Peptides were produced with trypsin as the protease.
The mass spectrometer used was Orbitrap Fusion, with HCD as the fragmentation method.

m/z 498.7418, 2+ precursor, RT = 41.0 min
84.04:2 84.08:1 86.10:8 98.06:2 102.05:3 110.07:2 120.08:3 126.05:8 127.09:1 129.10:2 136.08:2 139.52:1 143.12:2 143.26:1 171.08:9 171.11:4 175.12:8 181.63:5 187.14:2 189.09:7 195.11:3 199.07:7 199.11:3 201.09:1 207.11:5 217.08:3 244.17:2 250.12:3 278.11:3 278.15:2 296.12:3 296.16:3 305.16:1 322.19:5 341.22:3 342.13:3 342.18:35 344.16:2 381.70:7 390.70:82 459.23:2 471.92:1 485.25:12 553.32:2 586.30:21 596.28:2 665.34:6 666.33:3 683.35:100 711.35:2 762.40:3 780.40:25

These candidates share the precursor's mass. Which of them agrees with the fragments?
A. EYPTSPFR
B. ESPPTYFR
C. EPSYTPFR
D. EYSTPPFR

B, i.e. ESPPTYFR.

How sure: almost certain
Peak annotations: 84.04 immonium E-H2O, 102.05 a1, 120.08 immonium F, 136.08 immonium Y, 171.11 internal PT-CO, 175.12 y1, 189.09 a2, 195.11 internal PP, 199.07 b2-H2O, 199.11 internal PT, 217.08 b2, 278.15 internal PPT-H2O, 296.12 b3-H2O, 296.16 internal PPT, 305.16 y2-NH3, 322.19 y2, 342.18 y5++, 381.70 y6-H2O++, 390.70 y6++, 459.23 internal PPTY, 485.25 y3, 586.30 y4, 665.34 y5-H2O, 683.35 y5, 762.40 y6-H2O, 780.40 y6